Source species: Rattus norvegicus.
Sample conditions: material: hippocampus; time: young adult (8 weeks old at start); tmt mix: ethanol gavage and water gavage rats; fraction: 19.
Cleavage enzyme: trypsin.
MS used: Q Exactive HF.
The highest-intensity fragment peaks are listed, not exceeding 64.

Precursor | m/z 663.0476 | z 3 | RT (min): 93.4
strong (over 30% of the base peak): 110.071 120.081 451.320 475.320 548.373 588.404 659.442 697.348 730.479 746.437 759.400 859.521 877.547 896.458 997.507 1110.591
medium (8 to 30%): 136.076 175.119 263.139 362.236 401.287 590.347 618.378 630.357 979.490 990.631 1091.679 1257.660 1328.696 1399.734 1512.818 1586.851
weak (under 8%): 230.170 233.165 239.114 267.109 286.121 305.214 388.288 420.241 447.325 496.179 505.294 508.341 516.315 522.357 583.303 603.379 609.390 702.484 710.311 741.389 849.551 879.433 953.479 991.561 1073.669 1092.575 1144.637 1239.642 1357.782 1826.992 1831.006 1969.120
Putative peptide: [+304.2071]-GILAAFLTHENDLLR [secure]
Molecular formula: C84[13C]7H148N22[15N]2O25
Error: -0.7 ppm
Share of listed intensity explained: 72%
Bonds covered: 13 of 14
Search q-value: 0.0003
Observed mass: 1986.121 Da
Residues the ladder does not order: none
Marked peaks: 120.08 is imm. F, 730.48 is b5, 896.46 is y7, 997.51 is y8, 659.44 is b4, 759.40 is y6, 588.40 is b3, 877.55 is b6, 475.32 is b2, 110.07 is imm. H, 1110.59 is y9, 1257.66 is y10, 630.36 is y5, 401.29 is y3, 175.12 is y1, 1328.70 is y11, 1399.73 is y12, 1586.85 is b12, 1512.82 is y13, 990.63 is b7, 362.24 is b1, 979.49 is y8-H2O, 1091.68 is b8, 849.55 is a6, 305.21 is cleaved tag, 239.11 is int TH, 447.33 is a2, 1073.67 is b8-H2O, 1239.64 is y10-H2O, 496.18 is int HEND, 516.32 is y4, 879.43 is y7-NH3, 741.39 is y6-H2O, 1092.58 is y9-H2O, 1357.78 is b10, 267.11 is int HE, 702.48 is a5